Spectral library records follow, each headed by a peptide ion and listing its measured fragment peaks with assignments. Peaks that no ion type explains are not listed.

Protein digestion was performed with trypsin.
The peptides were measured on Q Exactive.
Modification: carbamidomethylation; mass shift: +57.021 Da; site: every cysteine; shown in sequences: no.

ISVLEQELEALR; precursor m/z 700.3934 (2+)
    (173.128; 17) [a2]
    (175.119; 48) [y1]
    (282.181; 53) [b3-H2O]
    (300.192; 19) [b3]
    (359.239; 28) [y3]
    (485.255; 22) [y8-H2O 2+]
    (488.283; 12) [y4]
    (601.366; 33) [y5]
    (730.409; 33) [y6]
    (841.438; 19) [y7-NH3]
    (858.467; 77) [y7]
    (969.496; 20) [y8-H2O]
    (987.509; 100) [y8]
    (1100.595; 90) [y9]
    (1199.659; 16) [y10]
Conf.: 0.99

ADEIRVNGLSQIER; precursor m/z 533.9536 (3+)
    (159.078; 31) [a2]
    (175.118; 84) [y1]
    (187.070; 25) [b2]
    (417.245; 30) [y3]
    (545.304; 16) [y4]
    (586.330; 27) [y10 2+]
    (632.335; 100) [y5]
    (802.438; 11) [y7]
    (827.438; 10) [a8]
    (855.430; 48) [b8]
    (1284.736; 70) [y11]
    (1395.757; 28) [y12-H2O]
    (1413.776; 82) [y12]
    (1510.786; 16) [y13-H2O]
    (1528.809; 54) [y13]
Conf.: 0.99

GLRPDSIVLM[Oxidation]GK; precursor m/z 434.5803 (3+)
    (104.053; 10) [immonium M]
    (129.102; 27) [y1-H2O]
    (143.118; 25) [a2]
    (147.113; 17) [y1]
    (171.113; 9) [b2]
    (204.135; 31) [y2]
    (287.172; 31) [y3-CH4SO]
    (327.214; 22) [b3]
    (351.170; 36) [y3]
    (400.255; 31) [y4-CH4SO]
    (464.254; 58) [y4]
    (499.324; 53) [y5-CH4SO]
    (539.294; 77) [b5]
    (563.323; 54) [y5]
    (598.331; 21) [a6]
    (608.315; 43) [b6-H2O]
    (626.326; 100) [b6]
    (711.415; 31) [a7]
    (739.410; 43) [b7]
Conf.: 0.99